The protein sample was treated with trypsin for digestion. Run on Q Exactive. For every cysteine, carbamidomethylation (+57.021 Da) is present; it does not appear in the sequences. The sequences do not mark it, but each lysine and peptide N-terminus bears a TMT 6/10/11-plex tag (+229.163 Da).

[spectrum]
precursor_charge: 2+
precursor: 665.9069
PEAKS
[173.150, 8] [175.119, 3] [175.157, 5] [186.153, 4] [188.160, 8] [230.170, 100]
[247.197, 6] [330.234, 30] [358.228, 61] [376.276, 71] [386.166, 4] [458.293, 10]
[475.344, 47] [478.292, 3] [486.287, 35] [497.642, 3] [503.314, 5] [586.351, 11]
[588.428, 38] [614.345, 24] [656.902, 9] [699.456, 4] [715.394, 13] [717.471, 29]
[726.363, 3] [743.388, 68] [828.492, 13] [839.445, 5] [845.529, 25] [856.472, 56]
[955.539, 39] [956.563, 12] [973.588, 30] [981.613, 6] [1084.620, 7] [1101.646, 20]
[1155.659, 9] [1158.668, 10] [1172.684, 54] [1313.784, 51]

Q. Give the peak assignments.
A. 230.170 [intact tag] | 330.234 [a1+] | 358.228 [b1+] | 376.276 [y1+] | 386.166 [internal-QQE] | 458.293 [a2+] | 475.344 [y2+] | 478.292 [y6-H2O++] | 486.287 [b2+] | 586.351 [a3+] | 588.428 [y3+] | 614.345 [b3+] | 656.902 [precursor-H2O++] | 699.456 [y4-H2O+] | 715.394 [a4+] | 717.471 [y4+] | 726.363 [b4-NH3+] | 743.388 [b4+] | 839.445 [b5-NH3+] | 845.529 [y5+] | 856.472 [b5+] | 955.539 [b6+] | 956.563 [y6-NH3+] | 973.588 [y6+]

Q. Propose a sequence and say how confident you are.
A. QQQEIVK (high, 99%)